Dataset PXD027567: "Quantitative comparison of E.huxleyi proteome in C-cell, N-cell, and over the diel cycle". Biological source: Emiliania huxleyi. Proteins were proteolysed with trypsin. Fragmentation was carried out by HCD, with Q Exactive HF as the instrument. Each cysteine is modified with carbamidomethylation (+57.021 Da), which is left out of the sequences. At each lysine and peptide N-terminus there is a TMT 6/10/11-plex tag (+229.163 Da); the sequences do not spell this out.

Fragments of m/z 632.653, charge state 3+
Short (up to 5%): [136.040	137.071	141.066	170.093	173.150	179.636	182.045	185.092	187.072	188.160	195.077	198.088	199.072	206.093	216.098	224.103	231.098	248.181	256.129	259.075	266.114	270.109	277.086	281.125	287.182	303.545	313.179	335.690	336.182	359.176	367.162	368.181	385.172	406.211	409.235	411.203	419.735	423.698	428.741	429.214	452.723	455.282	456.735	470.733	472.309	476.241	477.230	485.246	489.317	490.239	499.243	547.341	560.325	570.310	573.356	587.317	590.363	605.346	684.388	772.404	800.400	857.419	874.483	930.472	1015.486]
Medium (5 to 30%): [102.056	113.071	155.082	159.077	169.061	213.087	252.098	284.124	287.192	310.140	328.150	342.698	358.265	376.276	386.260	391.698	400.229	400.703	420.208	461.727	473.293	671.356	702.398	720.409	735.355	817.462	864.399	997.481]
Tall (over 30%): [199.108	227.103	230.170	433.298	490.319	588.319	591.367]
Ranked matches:
1. GVSDM[Oxidation]EGTGPETGGK [near certain, 99%]
Backbone bonds with an ion: 13 of 14 | From protein: Light harvesting protein (Lhcf10_2, R1DCN2) | Residues: 31-45 | Termini: one end was not made by the enzyme | Order not fixed by the main ion series: G7-T8
Ions assigned:
ion	m/z
y(1)	376.276
y(2)	433.298
y(3)	490.319
y(4)	591.367
y(5)	720.409
y(6)	817.462
y(6)²⁺	409.235
y(7)	874.483
b(1)	287.192
b(2)	386.260
b(3)	473.293
b(4)	588.319
b(5)	735.355
b(6)	864.399
y(3)-H2O	472.309
y(4)-H2O	573.356
y(4)-H2O²⁺	287.182
y(5)-H2O	702.398
y(6)-H2O²⁺	400.229
y(7)-H2O²⁺	428.741
b(3)-H2O	455.282
b(4)-H2O	570.310
b(5)-CH4SO	671.356
b(6)-CH4SO	800.400
b(7)-CH4SO	857.419
b(9)-CH4SO	1015.486
a(2)	358.265
a(4)	560.325
internal GT-H2O	141.066
internal GP	155.082
internal GT	159.077
internal EG-H2O	169.061
internal EG	187.072
internal GTG-H2O	198.088
internal PE-CO	199.108
internal ET-H2O	213.087
internal GTG	216.098
internal PE	227.103
internal ET	231.098
internal TGP	256.129
internal M[Oxidation]E-H2O	259.075
internal GPE-H2O	266.114
internal M[Oxidation]E	277.086
internal GPE	284.124
internal PET-H2O	310.140
internal PET	328.150
internal TGPE	385.172
imm E	102.056
intact tag	230.170